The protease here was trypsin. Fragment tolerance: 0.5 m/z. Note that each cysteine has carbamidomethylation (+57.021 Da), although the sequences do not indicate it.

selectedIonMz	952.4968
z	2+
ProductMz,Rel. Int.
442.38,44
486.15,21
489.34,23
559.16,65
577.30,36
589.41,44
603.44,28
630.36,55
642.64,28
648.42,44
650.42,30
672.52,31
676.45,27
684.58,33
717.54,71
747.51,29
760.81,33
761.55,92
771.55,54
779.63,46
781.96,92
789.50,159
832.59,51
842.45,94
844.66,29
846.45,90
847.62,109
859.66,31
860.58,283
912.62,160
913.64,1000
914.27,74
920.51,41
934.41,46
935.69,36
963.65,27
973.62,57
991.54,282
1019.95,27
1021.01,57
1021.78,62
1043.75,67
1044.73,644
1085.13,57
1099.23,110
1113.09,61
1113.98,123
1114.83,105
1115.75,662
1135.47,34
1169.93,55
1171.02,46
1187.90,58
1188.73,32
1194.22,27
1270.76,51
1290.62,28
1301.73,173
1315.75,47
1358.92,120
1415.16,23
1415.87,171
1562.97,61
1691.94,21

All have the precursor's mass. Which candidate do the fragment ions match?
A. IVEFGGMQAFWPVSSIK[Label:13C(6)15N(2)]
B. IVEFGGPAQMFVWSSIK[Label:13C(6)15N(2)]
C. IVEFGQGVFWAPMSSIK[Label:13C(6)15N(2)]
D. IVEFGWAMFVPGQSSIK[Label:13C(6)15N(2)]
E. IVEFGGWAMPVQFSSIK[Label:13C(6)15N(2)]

The answer is E. Matched b and y ions stand at 12 for A, 11 for B, 8 for C, 10 for D and 20 for E.

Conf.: confident
What each peak is:
442.38 y4
589.41 y5
717.54 y6
913.64 y8
1044.73 y9
1115.75 y10
1301.73 y11
1358.92 y12
1415.87 y13
1562.97 y14
781.96 y14++
1691.94 y15
846.45 y15++
489.34 b4
603.44 b6
789.50 b7
860.58 b8
991.54 b9
1315.75 b12
771.55 b7-H2O
842.45 b8-H2O
973.62 b9-H2O
761.55 a7
832.59 a8
963.65 a9